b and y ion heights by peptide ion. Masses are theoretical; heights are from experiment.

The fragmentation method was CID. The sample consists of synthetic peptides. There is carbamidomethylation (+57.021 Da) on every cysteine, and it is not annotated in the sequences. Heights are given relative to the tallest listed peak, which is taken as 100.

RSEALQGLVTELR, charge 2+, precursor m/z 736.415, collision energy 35
244.140 1 "b2"
288.203 56 "y2"
343.185 1 "b6 2+"
371.696 2 "b7 2+"
373.183 12 "b3"
394.237 1 "y7 2+"
417.246 2 "y3"
428.238 3 "b8 2+"
444.220 4 "b4"
458.267 4 "y8 2+"
477.772 1 "b9 2+"
518.293 5 "y4"
528.296 3 "b10 2+"
550.327 1 "y10 2+"
557.304 7 "b5"
592.817 2 "b11 2+"
617.362 6 "y5"
649.359 2 "b12 2+"
658.364 3 "y12 2+"
685.363 9 "b6"
730.446 2 "y6"
742.384 6 "b7"
787.467 8 "y7"
855.468 18 "b8"
915.526 12 "y8"
954.537 21 "b9"
1028.610 7 "y9"
1055.584 8 "b10"
1099.647 26 "y10"
1184.627 100 "b11"
1228.690 6 "y11"
1297.711 23 "b12"
1315.722 18 "y12"

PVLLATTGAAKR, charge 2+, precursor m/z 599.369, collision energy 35
175.119 4 "y1"
197.128 30 "b2"
302.182 1 "y6 2+"
303.214 2 "y2"
310.213 46 "b3"
374.251 6 "y3"
388.225 4 "y8 2+"
423.297 23 "b4"
444.767 14 "y9 2+"
445.288 14 "y4"
494.334 21 "b5"
501.309 84 "y10 2+"
502.310 44 "y5"
512.313 8 "b11 2+"
550.843 17 "y11 2+"
603.357 14 "y6"
696.429 4 "b7"
704.405 77 "y7"
753.451 2 "b8"
775.442 100 "y8"
824.488 3 "b9"
888.526 54 "y9"
895.525 5 "b10"
1001.610 72 "y10"
1023.620 4 "b11"
1100.679 2 "y11"

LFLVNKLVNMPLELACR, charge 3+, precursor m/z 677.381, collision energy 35
203.597 1 "y3 2+"
260.139 1 "y4 2+"
261.160 23 "b2"
335.150 6 "y2"
358.229 3 "b6 2+"
374.244 11 "b3"
381.202 5 "y6 2+"
406.187 18 "y3"
429.729 30 "y7 2+"
473.312 9 "b4"
495.249 17 "y8 2+"
519.271 20 "y4"
521.326 13 "b9 2+"
552.270 13 "y9 2+"
586.847 32 "b10 2+"
587.355 30 "b5"
635.373 25 "b11 2+"
648.313 29 "y5"
658.347 19 "y11 2+"
691.915 3 "b12 2+"
715.450 9 "b6"
722.394 5 "y12 2+"
756.436 21 "b13 2+"
761.397 13 "y6"
779.416 12 "y13 2+"
812.978 21 "b14 2+"
828.534 30 "b7"
828.950 30 "y14 2+"
848.497 12 "b15 2+"
858.450 70 "y7"
885.492 100 "y15 2+"
927.603 17 "b8"
928.512 12 "b16 2+"
959.026 13 "y16 2+"
989.491 7 "y8"
1041.646 11 "b9"
1103.534 5 "y9"
1172.686 17 "b10"
1202.602 1 "y10"
1269.739 1 "b11"
1382.823 1 "b12"

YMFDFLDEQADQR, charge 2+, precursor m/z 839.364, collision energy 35
295.111 11 "b2"
303.178 33 "y2"
373.675 1 "y6 2+"
418.204 19 "y3"
431.188 1 "y7 2+"
442.180 6 "b3"
487.731 3 "y8 2+"
489.242 31 "y4"
557.206 22 "b4"
561.265 6 "y9 2+"
617.300 37 "y5"
692.312 52 "y11 2+"
704.275 23 "b5"
746.343 44 "y6"
757.833 6 "y12 2+"
817.359 43 "b6"
861.370 100 "y7"
932.386 25 "b7"
974.454 72 "y8"
1061.428 24 "b8"
1121.522 43 "y9"
1189.487 23 "b9"
1236.549 40 "y10"
1260.524 23 "b10"
1375.551 29 "b11"
1383.618 36 "y11"
1503.610 8 "b12"
1514.658 1 "y12"

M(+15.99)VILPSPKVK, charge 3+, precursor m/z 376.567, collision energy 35
147.113 3 "y1"
236.168 9 "y4 2+"
246.181 1 "y2"
247.111 32 "b2"
279.684 2 "y5 2+"
328.211 80 "y6 2+"
360.195 14 "b3"
374.276 1 "y3"
384.753 34 "y7 2+"
441.295 100 "y8 2+"
441.760 58 "b8 2+"
471.329 31 "y4"
473.279 14 "b4"
490.829 15 "y9 2+"
491.294 16 "b9 2+"
558.361 6 "y5"
570.332 3 "b5"
655.414 51 "y6"
657.364 3 "b6"
754.417 1 "b7"
768.498 1 "y7"
881.582 1 "y8"
882.512 1 "b8"

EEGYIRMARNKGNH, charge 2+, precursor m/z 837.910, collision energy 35
316.114 1 "b3"
327.141 1 "y3"
440.205 1 "b7 2+"
455.236 2 "y4"
479.177 1 "b4"
553.774 2 "b9 2+"
569.279 3 "y5"
592.261 1 "b5"
598.825 1 "y10 2+"
610.796 1 "b10 2+"
674.843 9 "b11 2+"
680.357 1 "y11 2+"
703.354 5 "b12 2+"
708.867 41 "y12 2+"
725.380 3 "y6"
748.362 5 "b6"
760.375 100 "b13 2+"
773.389 36 "y13 2+"
796.417 2 "y7"
879.403 1 "b7"
927.458 4 "y8"
950.440 1 "b8"
1106.541 3 "b9"
1196.643 1 "y10"
1220.584 1 "b10"
1348.679 1 "b11"
1416.728 1 "y12"

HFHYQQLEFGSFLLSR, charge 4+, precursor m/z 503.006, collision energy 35
143.071 1 "b2 2+"
175.119 7 "y1"
188.121 3 "y3 2+"
244.663 9 "y4 2+"
262.151 26 "y2"
281.130 1 "b6 3+"
285.135 3 "b2"
293.132 2 "b4 2+"
318.197 14 "y5 2+"
357.161 7 "b5 2+"
361.713 5 "y6 2+"
361.838 5 "b8 3+"
375.235 93 "y3"
390.224 11 "y7 2+"
410.861 6 "b9 3+"
421.191 8 "b6 2+"
458.879 24 "b11 3+"
488.319 70 "y4"
528.280 3 "y9 2+"
542.254 16 "b8 2+"
545.597 100 "b13 3+"
575.630 2 "y14 3+"
583.291 34 "b14 3+"
584.822 6 "y10 2+"
585.257 6 "b4"
612.302 21 "b15 3+"
615.788 10 "b9 2+"
635.388 9 "y5"
644.299 27 "b10 2+"
648.851 12 "y11 2+"
687.815 44 "b11 2+"
712.880 3 "y12 2+"
713.315 1 "b5"
722.420 3 "y6"
761.349 51 "b12 2+"
779.441 3 "y7"
794.412 4 "y13 2+"
817.891 8 "b13 2+"
841.374 1 "b6"
862.941 1 "y14 2+"
874.433 2 "b14 2+"
917.949 1 "b15 2+"
926.509 1 "y8"
936.476 1 "y15 2+"
954.458 1 "b7"
1083.501 1 "b8"
1374.623 1 "b11"